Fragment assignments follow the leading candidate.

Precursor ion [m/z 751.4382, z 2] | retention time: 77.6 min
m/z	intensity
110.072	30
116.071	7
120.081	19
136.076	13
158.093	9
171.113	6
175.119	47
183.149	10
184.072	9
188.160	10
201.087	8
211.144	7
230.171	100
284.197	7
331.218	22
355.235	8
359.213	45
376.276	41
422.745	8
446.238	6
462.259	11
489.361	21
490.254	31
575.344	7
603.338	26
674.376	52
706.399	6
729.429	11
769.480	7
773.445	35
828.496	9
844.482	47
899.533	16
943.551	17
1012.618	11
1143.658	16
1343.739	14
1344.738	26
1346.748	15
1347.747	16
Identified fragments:
175.119  y1
446.238  y4
729.429  y7
828.496  y8
899.533  y9
1012.618  y10
1143.658  y11
359.213  b1
490.254  b2
603.338  b3
674.376  b4
773.445  b5
844.482  b6
943.551  b7
158.093  y1-NH3
331.218  a1
462.259  a2
575.344  a3
171.113  internal AV
201.087  internal AE
284.197  internal LAV
355.235  internal LAVA
230.171  intact tag
Proposed peptide: (+229.16)-EMLAVAVLAAER - 0.99
Molecular formula: C63[13C]4H117N16[15N]O19S
Monoisotopic mass: 1500.8537 Da
Intensity explained: 68%
Protein: Golgi-resident adenosine 3',5'-bisphosphate 3'-phosphatase (Bpnt2, Q80V26)
Taxon: Mus musculus
Residues whose order the peaks leave open: A9-E11

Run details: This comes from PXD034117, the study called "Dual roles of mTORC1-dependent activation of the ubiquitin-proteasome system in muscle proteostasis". The sample was obtained from Mus musculus. Recorded for this sample: material: skeletal muscle. Digestion: trypsin. The mass spectrometer was Q Exactive HF.